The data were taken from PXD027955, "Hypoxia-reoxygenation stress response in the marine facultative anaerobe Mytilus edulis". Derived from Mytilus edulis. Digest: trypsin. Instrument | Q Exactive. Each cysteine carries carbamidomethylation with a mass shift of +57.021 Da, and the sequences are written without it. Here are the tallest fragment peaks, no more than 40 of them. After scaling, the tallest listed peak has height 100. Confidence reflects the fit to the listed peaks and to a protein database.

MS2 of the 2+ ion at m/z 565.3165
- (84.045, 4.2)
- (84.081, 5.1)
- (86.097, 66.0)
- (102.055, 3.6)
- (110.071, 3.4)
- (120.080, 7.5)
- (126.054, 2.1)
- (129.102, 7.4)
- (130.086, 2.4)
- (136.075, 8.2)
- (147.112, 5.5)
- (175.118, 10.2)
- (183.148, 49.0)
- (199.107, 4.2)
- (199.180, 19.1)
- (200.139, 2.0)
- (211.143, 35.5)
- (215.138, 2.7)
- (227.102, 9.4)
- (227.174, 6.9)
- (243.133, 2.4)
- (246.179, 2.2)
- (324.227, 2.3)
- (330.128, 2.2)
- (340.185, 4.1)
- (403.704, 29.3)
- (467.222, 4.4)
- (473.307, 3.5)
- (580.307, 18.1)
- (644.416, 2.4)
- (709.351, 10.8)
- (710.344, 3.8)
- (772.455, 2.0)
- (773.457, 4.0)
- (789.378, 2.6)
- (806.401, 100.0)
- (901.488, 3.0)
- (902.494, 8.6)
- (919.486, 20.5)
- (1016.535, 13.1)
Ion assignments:
175.12 → y(1)
467.22 → y(3)
580.31 → y(4)
709.35 → y(5)
806.40 → y(6)
403.70 → y(6)(2+)
919.49 → y(7)
1016.54 → y(8)
211.14 → b(2)
324.23 → b(3)
789.38 → y(6)-17
183.15 → a(2)
199.11 → int PE-28
215.14 → int EL-28
227.10 → int PE
243.13 → int EL
340.19 → int LPE
84.05 → immonium E-18
86.10 → immonium L/I
102.06 → immonium E
136.08 → immonium Y
Match: IPLPELYER
ID confidence: firm
Competing matches: nothing close
Modified residues: none | Elemental formula: C53H84N12O15 | Monoisotopic mass: 1128.6179 Da | Explained intensity: 81% | Bond coverage: 7 of 8 | Order not fixed by the main ion series: Y7-E8